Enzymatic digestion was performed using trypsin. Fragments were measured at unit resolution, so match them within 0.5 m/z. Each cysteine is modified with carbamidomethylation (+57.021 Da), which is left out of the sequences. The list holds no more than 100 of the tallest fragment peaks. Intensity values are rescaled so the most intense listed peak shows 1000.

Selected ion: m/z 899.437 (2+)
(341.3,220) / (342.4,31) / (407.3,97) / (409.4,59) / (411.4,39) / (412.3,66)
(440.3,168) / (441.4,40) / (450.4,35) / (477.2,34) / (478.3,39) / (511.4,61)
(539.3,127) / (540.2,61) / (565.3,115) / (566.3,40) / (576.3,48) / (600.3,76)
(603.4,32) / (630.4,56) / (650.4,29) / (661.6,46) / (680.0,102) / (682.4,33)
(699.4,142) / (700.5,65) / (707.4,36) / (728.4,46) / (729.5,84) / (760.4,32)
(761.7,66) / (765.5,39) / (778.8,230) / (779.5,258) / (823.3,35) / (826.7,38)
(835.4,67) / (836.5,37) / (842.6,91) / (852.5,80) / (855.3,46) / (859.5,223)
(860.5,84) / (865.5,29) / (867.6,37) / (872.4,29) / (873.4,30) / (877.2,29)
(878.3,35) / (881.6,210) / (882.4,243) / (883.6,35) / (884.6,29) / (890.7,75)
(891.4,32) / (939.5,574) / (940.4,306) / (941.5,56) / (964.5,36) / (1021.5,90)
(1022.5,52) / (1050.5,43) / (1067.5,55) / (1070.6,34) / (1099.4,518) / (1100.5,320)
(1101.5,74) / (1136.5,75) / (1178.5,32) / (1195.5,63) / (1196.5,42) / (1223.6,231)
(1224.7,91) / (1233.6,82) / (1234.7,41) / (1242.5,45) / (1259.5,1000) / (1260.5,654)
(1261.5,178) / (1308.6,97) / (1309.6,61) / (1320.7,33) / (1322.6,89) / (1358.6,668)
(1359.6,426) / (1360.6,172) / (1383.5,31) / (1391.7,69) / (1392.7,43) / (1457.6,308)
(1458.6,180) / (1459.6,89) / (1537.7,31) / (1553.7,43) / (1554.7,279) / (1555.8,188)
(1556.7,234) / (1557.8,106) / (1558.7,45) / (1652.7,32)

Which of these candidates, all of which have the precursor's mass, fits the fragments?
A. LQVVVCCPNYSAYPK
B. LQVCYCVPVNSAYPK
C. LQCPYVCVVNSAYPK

A; LQVVVCCPNYSAYPK.

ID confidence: 99%
Fragment matches: y3 407.3, y4 478.3, y5 565.3, y6 728.4, y8 939.5, y9 1099.4, y10 1259.5, y11 1358.6, y11++ 680.0, y12 1457.6, y12++ 729.5, y13 1556.7, y13++ 778.8, b3 341.3, b4 440.3, b5 539.3, b6 699.4, b7 859.5, b9 1070.6, b10 1233.6, b11 1320.7, b12 1391.7, b13 1554.7, y10-NH3 1242.5, b6-NH3 682.4, b13-NH3 1537.7, a4 412.3, a5 511.4, b4 isotope 441.4, b5 isotope 540.2, y5 isotope 566.3, b6 isotope 700.5, b7 isotope 860.5, y8 isotope 940.4, y9 isotope 1100.5, b10 isotope 1234.7, y10 isotope 1260.5, y11 isotope 1359.6, b12 isotope 1392.7, y12 isotope 1458.6, b13 isotope 1555.8, y13 isotope 1557.8